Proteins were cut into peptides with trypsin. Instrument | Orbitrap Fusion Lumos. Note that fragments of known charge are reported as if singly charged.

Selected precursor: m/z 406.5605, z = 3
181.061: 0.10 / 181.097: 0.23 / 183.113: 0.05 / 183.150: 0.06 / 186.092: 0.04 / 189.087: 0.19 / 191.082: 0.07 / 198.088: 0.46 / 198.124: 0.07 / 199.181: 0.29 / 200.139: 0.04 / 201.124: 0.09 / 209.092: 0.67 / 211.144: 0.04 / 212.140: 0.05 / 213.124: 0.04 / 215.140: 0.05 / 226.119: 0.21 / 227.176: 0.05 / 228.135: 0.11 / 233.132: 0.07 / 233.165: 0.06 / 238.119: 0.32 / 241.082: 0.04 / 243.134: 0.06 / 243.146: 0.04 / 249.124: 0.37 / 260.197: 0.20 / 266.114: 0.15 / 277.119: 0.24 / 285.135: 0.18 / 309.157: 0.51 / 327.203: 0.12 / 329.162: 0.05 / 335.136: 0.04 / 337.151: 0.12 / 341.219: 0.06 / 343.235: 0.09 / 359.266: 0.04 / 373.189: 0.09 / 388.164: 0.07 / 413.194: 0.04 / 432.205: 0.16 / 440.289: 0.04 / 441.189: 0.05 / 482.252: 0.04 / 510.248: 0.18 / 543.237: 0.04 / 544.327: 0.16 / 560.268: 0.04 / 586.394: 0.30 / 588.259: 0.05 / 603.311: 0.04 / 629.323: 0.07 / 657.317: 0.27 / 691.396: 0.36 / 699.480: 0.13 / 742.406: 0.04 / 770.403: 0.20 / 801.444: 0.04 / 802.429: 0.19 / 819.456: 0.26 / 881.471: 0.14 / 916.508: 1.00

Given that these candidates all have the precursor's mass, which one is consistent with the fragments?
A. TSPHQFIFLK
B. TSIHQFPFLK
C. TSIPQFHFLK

TSIPQFHFLK, option C. Series b and y, matched ions: 2 for A, 3 for B and 6 for C.

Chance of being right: 0.99
Ion assignments: 189.087 [b2]; 260.197 [y2]; 373.189 [internal-PQF]; 413.194 [internal-QFH]; 432.205 [internal-FHF]; 510.248 [internal-PQFH]; 544.327 [y4]; 560.268 [internal-QFHF]; 657.317 [internal-PQFHF]; 691.396 [y5]; 770.403 [internal-PQFHFL]; 802.429 [y6-NH3]; 819.456 [y6]; 916.508 [y7]